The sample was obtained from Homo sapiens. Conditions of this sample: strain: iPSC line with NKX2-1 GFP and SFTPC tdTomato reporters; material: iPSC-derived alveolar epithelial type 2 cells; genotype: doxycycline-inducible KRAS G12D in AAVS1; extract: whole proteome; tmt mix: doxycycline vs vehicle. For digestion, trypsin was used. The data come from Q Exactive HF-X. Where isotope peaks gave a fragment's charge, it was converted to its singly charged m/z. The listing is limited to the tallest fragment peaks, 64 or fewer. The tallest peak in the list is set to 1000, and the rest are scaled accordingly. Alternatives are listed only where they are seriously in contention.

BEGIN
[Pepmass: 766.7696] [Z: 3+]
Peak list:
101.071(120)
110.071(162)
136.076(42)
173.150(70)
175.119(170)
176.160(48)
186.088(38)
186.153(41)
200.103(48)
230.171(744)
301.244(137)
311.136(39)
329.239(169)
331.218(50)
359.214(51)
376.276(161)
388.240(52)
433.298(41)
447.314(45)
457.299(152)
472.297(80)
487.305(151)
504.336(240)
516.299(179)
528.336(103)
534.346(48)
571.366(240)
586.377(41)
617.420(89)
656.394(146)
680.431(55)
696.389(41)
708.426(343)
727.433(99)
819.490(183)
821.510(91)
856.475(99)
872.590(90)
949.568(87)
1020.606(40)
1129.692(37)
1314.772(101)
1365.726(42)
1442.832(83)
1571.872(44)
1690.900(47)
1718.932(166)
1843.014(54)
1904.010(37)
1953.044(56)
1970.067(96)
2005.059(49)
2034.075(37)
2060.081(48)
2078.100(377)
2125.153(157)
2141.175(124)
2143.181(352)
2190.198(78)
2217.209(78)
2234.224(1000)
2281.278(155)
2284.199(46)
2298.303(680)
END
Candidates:
* [+229.1629]-VQAQAEQGQQELK[+229.1629]NLR (0.99)
Chemical formula: C92[13C]8H170N28[15N]2O31
Mass error: +0.5 ppm
Taxon: Homo sapiens
Neutral mass: 2297.287 Da
Fragment annotation:
- y1, 175.12
- y5, 872.59
- y7, 1129.69
- y9, 1314.77
- y10, 1442.83
- y11, 1571.87
- y15, 1970.07
- b1, 329.24
- b2, 457.30
- b3, 528.34
- b4, 656.39
- b5, 727.43
- b6, 856.48
- y15-NH3, 1953.04
- a1, 301.24
- p, 2298.30
- immonium Q, 101.07
- cleaved tag, 230.17